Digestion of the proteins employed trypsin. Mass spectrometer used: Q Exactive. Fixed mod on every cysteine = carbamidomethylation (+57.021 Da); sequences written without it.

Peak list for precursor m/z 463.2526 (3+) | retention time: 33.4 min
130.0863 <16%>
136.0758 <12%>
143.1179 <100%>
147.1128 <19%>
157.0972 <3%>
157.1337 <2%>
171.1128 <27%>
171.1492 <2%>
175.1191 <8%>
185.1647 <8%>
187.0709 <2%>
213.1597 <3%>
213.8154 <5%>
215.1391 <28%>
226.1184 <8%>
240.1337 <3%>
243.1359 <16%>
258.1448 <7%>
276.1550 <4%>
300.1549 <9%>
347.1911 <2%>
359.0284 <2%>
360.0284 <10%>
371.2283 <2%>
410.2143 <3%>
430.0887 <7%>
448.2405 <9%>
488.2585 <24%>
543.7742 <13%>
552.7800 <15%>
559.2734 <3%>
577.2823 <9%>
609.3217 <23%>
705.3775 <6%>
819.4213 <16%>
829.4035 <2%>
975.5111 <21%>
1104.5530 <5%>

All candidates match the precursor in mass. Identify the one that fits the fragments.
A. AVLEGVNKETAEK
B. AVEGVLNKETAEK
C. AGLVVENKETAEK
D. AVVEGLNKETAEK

The answer is A. Matches (b and y ions) = 14 for A, 11 for B, 8 for C and 10 for D.

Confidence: 0.99
Peak labels: 143.1179 is a2 | 215.1391 is internal-LE-CO | 171.1128 is b2 | 488.2585 is y9++ | 609.3217 is y11++ | 975.5111 is y9 | 147.1128 is y1 | 243.1359 is internal-LE | 819.4213 is y7 | 130.0863 is y1-NH3 | 552.7800 is y10++ | 543.7742 is y10-H2O++ | 577.2823 is y5 | 448.2405 is y4 | 300.1549 is internal-LEG | 185.1647 is internal-VL-CO | 258.1448 is y2-H2O | 705.3775 is y6 | 1104.5530 is y10 | 276.1550 is y2 | 559.2734 is y5-H2O | 213.1597 is internal-VL | 410.2143 is y7++ | 157.0972 is internal-GV | 187.0709 is internal-EG | 347.1911 is y3